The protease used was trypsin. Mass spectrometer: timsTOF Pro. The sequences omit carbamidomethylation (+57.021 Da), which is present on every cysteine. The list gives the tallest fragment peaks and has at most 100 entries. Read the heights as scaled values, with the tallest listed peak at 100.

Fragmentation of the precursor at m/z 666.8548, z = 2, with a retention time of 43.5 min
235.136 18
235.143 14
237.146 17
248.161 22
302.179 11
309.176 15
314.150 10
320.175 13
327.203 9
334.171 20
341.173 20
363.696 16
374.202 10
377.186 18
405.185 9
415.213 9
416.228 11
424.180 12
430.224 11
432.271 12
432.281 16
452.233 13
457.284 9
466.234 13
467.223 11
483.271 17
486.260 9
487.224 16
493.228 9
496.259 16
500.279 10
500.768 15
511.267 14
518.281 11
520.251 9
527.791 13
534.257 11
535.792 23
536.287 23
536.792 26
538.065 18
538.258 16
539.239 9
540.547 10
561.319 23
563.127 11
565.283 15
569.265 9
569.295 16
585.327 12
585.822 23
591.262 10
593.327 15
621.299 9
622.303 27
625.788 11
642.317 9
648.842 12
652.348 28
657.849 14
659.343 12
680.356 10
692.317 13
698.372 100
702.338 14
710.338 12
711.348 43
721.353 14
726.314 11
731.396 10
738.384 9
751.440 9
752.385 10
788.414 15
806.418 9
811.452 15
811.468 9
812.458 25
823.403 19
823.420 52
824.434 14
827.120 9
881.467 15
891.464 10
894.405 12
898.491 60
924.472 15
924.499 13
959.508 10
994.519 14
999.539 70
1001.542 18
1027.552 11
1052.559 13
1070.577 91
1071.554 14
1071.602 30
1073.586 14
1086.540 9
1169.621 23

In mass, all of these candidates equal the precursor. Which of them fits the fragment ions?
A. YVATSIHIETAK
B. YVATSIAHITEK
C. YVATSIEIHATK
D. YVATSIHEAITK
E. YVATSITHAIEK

YVATSIHEAITK, candidate D.

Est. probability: 99%
Peak labels: 248.161 = y2 +TK | 432.281 = y4 +AI | 561.319 = y5 +E | 698.372 = y6 +H | 811.468 = y7 +I | 898.491 = y8 +S | 999.539 = y9 +T | 500.279 = y9 2+ | 1070.577 = y10 +A | 535.792 = y10 2+ | 585.327 = y11 2+ +V | 334.171 = b3 +YVA | 680.356 = y6-H2O | 341.173 = y6-NH3 2+ | 881.467 = y8-NH3 | 1052.559 = y10-H2O | 235.143 = a2 | 657.849 = prec-H2O 2+ | 415.213 = internal EAIT | 467.223 = internal SIHE